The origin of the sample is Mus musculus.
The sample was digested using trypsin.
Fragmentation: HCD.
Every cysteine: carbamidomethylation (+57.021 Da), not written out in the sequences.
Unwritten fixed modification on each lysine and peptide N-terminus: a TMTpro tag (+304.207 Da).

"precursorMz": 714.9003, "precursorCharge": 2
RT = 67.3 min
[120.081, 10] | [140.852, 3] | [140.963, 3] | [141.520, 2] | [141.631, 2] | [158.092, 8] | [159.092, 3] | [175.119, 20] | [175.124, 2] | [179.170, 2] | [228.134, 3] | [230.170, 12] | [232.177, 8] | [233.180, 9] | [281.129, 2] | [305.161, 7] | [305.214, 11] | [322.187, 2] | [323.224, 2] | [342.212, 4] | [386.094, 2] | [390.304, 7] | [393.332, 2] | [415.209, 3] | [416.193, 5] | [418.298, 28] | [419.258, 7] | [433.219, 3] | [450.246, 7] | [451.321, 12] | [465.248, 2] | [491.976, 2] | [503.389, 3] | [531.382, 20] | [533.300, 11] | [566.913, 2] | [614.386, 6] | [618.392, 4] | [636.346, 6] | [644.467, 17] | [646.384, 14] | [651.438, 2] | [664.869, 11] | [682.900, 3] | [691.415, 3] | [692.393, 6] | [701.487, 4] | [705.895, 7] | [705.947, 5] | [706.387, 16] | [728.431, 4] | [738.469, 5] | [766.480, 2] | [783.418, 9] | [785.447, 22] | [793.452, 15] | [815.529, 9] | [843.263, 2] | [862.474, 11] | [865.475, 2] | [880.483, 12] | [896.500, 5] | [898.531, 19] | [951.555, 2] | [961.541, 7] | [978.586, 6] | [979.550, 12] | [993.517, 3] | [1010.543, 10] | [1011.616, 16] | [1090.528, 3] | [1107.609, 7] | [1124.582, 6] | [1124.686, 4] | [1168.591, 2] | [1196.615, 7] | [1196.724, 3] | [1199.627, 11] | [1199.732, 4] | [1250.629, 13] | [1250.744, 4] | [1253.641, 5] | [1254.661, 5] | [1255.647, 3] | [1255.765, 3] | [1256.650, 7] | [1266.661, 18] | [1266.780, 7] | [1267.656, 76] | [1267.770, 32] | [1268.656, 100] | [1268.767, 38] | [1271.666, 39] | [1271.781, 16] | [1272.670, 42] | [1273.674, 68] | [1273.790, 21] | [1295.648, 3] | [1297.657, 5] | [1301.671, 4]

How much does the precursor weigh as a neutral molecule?
1427.786 Da, calculated as (m/z − 1.00728) × 2.

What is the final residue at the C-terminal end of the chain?
It is arginine (R).

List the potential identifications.
NNLFSVQFR
Confidence: 99%

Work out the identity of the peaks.
y_1 175.119, prec-NH3++ 706.387, b_4 793.452, b_3 646.384, b_5 880.483, b_6 979.550, b_5-H2O 862.474, cleaved tag 305.214, b_2 533.300, immonium F 120.081, y_8 1010.543, y_6 783.418, y_1-NH3 158.092, b_7 1107.609, y_2-NH3 305.161, b_1 419.258, prec-H2O++ 705.895, b_6-H2O 961.541, y_3 450.246, y_5 636.346, y_7 896.500, a_3 618.392, y_3-NH3 433.219, y_8-NH3 993.517, a_6 951.555, y_2 322.187